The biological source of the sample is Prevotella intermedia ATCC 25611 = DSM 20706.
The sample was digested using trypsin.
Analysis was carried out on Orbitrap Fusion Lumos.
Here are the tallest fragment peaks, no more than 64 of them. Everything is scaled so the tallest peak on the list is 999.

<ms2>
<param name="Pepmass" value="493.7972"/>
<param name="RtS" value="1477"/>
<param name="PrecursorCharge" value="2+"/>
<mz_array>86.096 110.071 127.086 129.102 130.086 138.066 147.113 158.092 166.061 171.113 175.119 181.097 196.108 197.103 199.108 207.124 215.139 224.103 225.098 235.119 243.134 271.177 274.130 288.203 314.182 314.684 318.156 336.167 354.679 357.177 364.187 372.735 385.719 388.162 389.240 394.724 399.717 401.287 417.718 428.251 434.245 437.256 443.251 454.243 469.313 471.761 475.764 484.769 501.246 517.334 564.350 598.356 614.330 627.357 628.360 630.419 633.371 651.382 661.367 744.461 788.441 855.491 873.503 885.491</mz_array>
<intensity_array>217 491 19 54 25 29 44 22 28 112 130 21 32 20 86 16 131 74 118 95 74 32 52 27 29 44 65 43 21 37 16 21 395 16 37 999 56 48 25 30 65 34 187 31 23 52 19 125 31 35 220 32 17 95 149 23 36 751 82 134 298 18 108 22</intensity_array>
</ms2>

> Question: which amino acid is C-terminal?
Lysine, i.e. K.

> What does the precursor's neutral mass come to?
First m/z − 1.00728, then × 2: 985.580 Da.

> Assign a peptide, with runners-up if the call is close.
IENLKLEK, confident, 99%

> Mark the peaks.
147.113 is y1, 389.240 is y3, 517.334 is y4, 630.419 is y5, 744.461 is y6, 372.735 is y6 2+, 873.503 is y7, 437.256 is y7 2+, 243.134 is b2, 357.177 is b3, 598.356 is b5, 129.102 is y1-H2O, 130.086 is y1-NH3, 855.491 is y7-H2O, 428.251 is y7-H2O 2+, 215.139 is a2, 86.096 is imm. L/I

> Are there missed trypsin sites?
1 in total, after K5.